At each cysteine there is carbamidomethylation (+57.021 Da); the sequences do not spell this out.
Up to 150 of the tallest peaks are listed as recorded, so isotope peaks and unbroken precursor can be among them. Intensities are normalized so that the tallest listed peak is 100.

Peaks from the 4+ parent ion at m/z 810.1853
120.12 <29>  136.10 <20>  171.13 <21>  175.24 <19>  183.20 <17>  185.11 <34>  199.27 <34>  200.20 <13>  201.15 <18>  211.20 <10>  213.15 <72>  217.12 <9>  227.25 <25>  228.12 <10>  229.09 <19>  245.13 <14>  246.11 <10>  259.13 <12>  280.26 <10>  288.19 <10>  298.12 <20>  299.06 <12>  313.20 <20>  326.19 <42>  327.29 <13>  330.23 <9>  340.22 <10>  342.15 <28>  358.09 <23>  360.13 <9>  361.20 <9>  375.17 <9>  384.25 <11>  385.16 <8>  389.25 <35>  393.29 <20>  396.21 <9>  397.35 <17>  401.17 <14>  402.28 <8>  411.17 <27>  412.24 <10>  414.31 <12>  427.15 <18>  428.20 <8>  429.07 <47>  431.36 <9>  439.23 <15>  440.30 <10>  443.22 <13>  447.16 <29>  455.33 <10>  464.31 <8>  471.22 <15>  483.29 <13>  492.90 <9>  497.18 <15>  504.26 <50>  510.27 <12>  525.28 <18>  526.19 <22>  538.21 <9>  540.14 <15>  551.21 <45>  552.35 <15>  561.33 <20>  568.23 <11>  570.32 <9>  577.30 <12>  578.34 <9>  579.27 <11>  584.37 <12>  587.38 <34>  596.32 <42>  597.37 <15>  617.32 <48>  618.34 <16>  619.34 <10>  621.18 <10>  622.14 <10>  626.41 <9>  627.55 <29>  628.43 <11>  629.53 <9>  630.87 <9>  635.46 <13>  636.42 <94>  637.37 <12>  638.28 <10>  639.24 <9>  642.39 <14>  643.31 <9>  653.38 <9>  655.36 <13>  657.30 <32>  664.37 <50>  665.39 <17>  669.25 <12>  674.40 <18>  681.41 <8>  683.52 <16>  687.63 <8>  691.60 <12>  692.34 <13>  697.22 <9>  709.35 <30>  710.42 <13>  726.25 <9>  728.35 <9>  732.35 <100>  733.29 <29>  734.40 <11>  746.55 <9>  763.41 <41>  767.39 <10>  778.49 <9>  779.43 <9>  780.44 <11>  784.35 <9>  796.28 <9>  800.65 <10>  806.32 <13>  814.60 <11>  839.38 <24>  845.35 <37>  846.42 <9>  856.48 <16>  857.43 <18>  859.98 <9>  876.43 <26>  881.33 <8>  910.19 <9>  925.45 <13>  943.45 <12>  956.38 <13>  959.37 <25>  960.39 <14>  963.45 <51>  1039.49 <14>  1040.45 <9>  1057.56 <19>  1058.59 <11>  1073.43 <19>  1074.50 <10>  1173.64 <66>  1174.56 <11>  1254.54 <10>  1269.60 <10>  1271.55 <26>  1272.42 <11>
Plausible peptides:
1) VLLAQALFSDPDILLLDEPTNNLDIDTIR [99%]
Modified residues: none
Calculated monoisotopic mass: 3236.7180 Da
Precursor error: -1.8 ppm
Intensity explained: 32%
Cleavages seen: 17 of 28
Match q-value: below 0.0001
Neutral mass: 3236.712 Da
Residues the ladder does not order: V1-L2, D10-E18, I28-R29
Peak assignments: 120.12 is immonium F | 185.11 is a2 | 199.27 is b4++ | 213.15 is b2 | 288.19 is y2 | 326.19 is b3 | 389.25 is y3 | 504.26 is y4 | 525.28 is b5 | 579.27 is b6-NH3 | 596.32 is b6 | 597.37 is b6 M+1 | 617.32 is y5 | 618.34 is y5 M+1 | 636.42 is y11++ | 709.35 is b7 | 710.42 is b7 M+1 | 732.35 is y6 | 733.29 is y6 M+1 | 845.35 is y7 | 846.42 is y7 M+1 | 856.48 is b8 | 943.45 is b9 | 1073.43 is y9 | 1074.50 is y9 M+1 | 1174.56 is y10 | 1271.55 is y11 | 1272.42 is y11 M+1

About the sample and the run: enzyme=trypsin. For these measurements the instrument was Orbitrap Fusion Lumos. MS2 resolution: low (0.5 m/z tolerance).